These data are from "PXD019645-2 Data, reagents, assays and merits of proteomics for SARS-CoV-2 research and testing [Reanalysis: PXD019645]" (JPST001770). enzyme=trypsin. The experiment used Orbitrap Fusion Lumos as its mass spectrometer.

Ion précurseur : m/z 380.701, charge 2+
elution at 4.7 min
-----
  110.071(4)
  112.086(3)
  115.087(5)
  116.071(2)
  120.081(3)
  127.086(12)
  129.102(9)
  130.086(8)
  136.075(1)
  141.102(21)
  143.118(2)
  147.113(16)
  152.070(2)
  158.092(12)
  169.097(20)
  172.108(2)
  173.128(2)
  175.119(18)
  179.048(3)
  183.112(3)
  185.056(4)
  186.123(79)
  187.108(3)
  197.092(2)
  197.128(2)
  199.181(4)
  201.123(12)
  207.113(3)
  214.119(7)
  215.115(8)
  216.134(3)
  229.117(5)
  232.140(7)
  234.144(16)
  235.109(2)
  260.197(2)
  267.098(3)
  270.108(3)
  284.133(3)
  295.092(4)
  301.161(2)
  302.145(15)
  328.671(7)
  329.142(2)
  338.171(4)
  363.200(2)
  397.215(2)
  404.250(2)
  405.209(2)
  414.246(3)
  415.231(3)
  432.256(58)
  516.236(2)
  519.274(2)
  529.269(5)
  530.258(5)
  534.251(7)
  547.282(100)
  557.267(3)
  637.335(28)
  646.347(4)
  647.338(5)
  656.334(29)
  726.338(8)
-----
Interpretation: NVDLSGR
Match probability: 99%
Mods: none
Backbone bonds with an ion: 5 of 6
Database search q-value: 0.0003
Order not fixed by the main ion series: L4-S5
What each peak is: 112.086 is R-NH3 immonium | 158.092 is y1-NH3 | 173.128 is internal LS-CO | 175.119 is y1 | 183.112 is internal LS-H2O | 186.123 is a2 | 197.092 is b2-NH3 | 201.123 is internal LS | 214.119 is b2 | 215.115 is y2-NH3 | 229.117 is internal DL | 232.140 is y2 | 301.161 is y3-H2O | 302.145 is y3-NH3 | 329.142 is b3 | 414.246 is y4-H2O | 415.231 is y4-NH3 | 432.256 is y4 | 530.258 is y5-NH3 | 547.282 is y5 | 646.347 is y6